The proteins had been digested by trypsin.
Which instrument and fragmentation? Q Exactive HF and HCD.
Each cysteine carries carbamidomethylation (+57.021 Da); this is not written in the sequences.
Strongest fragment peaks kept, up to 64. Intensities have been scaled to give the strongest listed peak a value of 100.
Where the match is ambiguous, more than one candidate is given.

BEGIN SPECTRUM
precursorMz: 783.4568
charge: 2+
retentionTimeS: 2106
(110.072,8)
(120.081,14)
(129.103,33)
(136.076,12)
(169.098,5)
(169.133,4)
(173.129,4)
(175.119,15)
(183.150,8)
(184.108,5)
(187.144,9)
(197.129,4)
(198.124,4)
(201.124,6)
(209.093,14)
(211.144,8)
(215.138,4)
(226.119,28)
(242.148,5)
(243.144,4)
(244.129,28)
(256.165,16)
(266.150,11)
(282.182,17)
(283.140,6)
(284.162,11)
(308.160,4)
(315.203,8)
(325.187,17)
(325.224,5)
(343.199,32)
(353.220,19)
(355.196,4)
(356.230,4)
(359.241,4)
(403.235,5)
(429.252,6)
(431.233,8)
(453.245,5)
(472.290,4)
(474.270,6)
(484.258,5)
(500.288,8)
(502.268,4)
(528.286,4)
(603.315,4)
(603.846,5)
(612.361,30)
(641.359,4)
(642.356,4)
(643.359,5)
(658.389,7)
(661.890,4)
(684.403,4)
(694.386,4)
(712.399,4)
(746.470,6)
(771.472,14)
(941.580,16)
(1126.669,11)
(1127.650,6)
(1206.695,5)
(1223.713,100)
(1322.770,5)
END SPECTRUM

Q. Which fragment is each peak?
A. 175.119 -> y1 +R | 658.389 -> y5 | 771.472 -> y6 +I | 941.580 -> y8 +GI | 1126.669 -> y10 +GQ | 1223.713 -> y11 +P | 612.361 -> y11++ | 1322.770 -> y12 +V | 661.890 -> y12++ | 244.129 -> b2 +DK | 343.199 -> b3 +V | 641.359 -> y5-NH3 | 1206.695 -> y11-NH3 | 603.846 -> y11-NH3++ | 226.119 -> b2-H2O | 325.187 -> b3-H2O | 315.203 -> a3 | 169.133 -> int VP-CO | 197.129 -> int VP | 242.148 -> int IQ | 283.140 -> int PGQ | 325.224 -> int KVP | 453.245 -> int PGQGI

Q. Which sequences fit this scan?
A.
- DKVPGQGIIQEILR, 99%

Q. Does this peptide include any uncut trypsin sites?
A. Missed cleavages: 1; C-terminal to K2.

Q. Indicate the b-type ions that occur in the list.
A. b2 and b3.

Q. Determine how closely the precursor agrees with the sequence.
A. The expected m/z is 783.4541, making the error +3.4 ppm.

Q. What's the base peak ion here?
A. m/z 1223.713 is labelled y11, which refers to the last 11 residues (PGQGIIQEILR), charge 1+.